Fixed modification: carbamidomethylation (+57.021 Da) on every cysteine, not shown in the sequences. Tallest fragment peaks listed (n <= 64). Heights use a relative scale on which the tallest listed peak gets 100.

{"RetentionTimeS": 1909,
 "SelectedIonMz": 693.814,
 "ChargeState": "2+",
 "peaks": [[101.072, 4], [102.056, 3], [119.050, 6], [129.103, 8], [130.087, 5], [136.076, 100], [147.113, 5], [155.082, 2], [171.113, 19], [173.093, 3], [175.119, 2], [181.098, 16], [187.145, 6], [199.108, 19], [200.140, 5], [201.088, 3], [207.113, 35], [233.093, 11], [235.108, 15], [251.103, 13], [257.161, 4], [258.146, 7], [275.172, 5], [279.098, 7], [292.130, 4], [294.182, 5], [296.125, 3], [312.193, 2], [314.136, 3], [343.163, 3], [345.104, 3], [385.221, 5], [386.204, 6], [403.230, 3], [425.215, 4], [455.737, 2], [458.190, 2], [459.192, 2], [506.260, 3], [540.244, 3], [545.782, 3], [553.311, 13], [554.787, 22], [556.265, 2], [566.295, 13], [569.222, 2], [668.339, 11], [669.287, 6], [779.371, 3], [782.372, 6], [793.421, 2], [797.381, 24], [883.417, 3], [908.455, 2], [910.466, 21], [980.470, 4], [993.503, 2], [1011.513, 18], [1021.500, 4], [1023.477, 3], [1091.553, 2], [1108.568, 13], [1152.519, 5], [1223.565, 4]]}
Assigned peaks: y(1) +K (147.113), y(2) +Q (275.172), y(3) +Q (403.230), y(4) +Y (566.295), y(6) +NI (793.421), y(7) +D (908.455), y(8) +D (1023.477), y(9) +E (1152.519), y(10) +A (1223.565), b(2) +YA (235.108), y(1)-H2O (129.103), y(1)-NH3 (130.087), y(2)-H2O (257.161), y(2)-NH3 (258.146), y(3)-H2O (385.221), y(3)-NH3 (386.204), a(2) (207.113), int DNI (343.163), int DDN (345.104), int DDNI (458.190), immonium Q (101.072), immonium E (102.056), immonium Y (136.076)
Peptide: YAEDDNIYQQK
Confidence: 0.99
Molecular formula: C60H87N15O23; Monoisotopic mass: 1385.6099 Da; Explained intensity: 45%; Backbone bonds with an ion: 9 of 10; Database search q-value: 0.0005; Organism: Equus caballus; Precursor neutral mass: 1385.613 Da; Cleavage: one end was not made by the enzyme; Stretches of unproven order: N6-I7

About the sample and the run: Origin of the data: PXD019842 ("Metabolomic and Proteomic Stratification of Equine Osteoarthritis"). Sample: Equus caballus. The sample: material: synovial fluid; extract: ProteoMiner depleted. Proteins were proteolysed with trypsin. Instrument: Q Exactive.